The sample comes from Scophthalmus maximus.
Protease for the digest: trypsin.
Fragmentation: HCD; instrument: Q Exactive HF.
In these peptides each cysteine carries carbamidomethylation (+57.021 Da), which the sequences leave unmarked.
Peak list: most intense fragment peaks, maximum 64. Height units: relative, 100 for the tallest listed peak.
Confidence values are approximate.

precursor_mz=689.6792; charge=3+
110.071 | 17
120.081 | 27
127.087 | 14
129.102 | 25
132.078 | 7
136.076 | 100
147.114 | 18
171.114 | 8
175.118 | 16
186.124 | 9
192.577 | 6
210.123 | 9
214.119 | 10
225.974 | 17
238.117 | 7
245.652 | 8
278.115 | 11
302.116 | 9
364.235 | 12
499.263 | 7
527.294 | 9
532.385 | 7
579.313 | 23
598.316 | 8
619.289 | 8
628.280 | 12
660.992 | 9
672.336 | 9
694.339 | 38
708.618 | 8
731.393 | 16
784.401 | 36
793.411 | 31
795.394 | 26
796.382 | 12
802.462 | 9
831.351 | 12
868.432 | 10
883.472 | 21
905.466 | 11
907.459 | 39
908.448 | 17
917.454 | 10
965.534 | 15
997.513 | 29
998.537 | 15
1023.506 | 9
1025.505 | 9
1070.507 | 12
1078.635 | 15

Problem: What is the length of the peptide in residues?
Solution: 18 amino acid residues.

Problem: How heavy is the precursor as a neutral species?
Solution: 2066.016 Da; that is (m/z − 1.00728) times 3.

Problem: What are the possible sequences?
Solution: LLHYAGEVNYNVN(deam)GFLDK, confident

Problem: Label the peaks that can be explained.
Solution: 110.071 is imm. H | 120.081 is imm. F | 129.102 is y1-H2O | 136.076 is imm. Y | 147.114 is y1 | 186.124 is int. VN-CO | 214.119 is int. VN | 278.115 is int. NY | 364.235 is b3 | 499.263 is b9²⁺ | 527.294 is b4 | 579.313 is y5 | 694.339 is y6 | 784.401 is b7 | 793.411 is y7 | 883.472 is b8 | 907.459 is y8 | 997.513 is b9 | 1070.507 is y9

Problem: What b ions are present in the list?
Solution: b3, b4, b7, b8 and b9.

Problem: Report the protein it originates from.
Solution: Myosin Ic, paralog b (MYO1C, A0A8D3B640), residues 640 to 657 (not unique: other genes encoding it, 2).

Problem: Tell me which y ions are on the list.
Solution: y1, y5, y6, y7, y8 and y9.